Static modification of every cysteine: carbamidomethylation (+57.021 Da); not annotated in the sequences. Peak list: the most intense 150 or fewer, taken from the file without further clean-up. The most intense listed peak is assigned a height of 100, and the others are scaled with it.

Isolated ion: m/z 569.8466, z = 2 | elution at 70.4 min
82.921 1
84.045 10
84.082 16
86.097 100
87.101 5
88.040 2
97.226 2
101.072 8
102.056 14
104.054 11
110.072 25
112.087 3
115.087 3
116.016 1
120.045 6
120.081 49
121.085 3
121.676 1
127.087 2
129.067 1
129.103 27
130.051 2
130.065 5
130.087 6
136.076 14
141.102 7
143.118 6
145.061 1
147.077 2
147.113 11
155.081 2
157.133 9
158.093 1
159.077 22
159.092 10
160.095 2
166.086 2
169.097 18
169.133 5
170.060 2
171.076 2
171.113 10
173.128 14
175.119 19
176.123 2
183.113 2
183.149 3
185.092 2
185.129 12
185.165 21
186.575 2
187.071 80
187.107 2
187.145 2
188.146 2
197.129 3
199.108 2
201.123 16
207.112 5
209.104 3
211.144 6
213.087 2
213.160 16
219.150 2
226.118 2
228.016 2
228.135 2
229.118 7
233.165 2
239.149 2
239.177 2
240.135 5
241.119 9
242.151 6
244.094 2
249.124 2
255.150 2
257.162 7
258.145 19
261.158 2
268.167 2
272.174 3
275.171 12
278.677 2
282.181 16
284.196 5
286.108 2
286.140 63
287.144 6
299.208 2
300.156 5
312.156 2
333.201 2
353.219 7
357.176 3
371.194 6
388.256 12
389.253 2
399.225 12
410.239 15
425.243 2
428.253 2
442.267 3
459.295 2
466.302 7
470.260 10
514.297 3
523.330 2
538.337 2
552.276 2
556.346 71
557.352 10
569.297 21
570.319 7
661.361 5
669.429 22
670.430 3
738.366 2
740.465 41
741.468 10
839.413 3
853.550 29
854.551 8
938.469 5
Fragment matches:
147.113,y1
275.171,y2
388.256,y3
459.295,y4
556.346,y5
278.677,y5++
669.429,y6
740.465,y7
853.550,y8
187.071,b2
286.140,b3
399.225,b4
470.260,b5
129.103,y1-H2O
130.087,y1-NH3
257.162,y2-H2O
442.267,y4-NH3
88.040,a1
159.077,a2
258.145,a3
141.102,internal PA-CO
143.118,internal AV-CO
157.133,internal LA-CO
169.097,internal PA
171.113,internal AV
183.149,internal LP-CO
185.129,internal LA
185.165,internal VL-CO
211.144,internal LP
213.160,internal VL
242.151,internal LQ
282.181,internal ALP
284.196,internal AVL
353.219,internal ALPA
410.239,internal PALQ
84.045,imm. Q-NH3
84.082,imm. K-NH3
86.097,imm. L/I
101.072,imm. Q
87.101,imm. L/I isotope
287.144,b3 isotope
557.352,y5 isotope
670.430,y6 isotope
741.468,y7 isotope
854.551,y8 isotope
Likeliest peptide: DAVLALPALQK
Estimated confidence: firm
PTMs: none; Explained intensity: 67%; Protein: Glutathione S-transferase domain protein (MXAN_0874, Q1DDY8); Residues: 190-200; Species: Myxococcus xanthus; Residues the ladder does not order: D1-A2

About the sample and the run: This sample is of Myxococcus xanthus DK 1622 origin. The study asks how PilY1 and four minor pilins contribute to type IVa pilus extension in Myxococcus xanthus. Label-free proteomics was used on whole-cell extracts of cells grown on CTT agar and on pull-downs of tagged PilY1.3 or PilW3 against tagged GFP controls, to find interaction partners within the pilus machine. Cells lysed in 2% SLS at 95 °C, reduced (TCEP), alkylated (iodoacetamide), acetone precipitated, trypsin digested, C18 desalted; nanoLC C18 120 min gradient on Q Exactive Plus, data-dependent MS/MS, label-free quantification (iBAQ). Conditions of this sample: strain: DK1622 derivative. The protease used was trypsin.